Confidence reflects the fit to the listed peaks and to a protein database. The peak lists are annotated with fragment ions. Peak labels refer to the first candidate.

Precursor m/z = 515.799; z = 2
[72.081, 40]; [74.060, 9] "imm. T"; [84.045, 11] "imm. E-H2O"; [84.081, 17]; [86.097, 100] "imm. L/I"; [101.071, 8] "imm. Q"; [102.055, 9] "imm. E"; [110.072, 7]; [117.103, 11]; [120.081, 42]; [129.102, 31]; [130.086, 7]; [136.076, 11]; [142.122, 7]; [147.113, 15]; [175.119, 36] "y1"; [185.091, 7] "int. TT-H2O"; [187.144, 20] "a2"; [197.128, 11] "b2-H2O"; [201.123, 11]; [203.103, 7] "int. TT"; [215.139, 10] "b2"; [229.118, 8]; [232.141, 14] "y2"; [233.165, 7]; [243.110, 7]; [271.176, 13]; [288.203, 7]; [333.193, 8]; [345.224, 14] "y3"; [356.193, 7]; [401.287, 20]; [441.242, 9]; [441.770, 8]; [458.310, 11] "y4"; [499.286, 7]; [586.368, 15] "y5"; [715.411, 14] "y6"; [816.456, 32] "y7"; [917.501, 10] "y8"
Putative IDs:
#1 LTTEQLIGR [0.99]
Modified residues: none
Molecular formula: C44H79N13O15
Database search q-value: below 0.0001
Source protein: BPL/LPL catalytic domain-containing protein (DPMN_054814, A0A9D4CPL0)
Species: Dreissena polymorpha
Order not fixed by the main ion series: none

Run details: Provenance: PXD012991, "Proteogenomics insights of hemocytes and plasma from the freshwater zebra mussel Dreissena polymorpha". The sample analysed here came from Dreissena polymorpha. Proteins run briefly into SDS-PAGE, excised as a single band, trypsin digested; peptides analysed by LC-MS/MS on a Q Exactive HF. Protein digestion was performed with trypsin.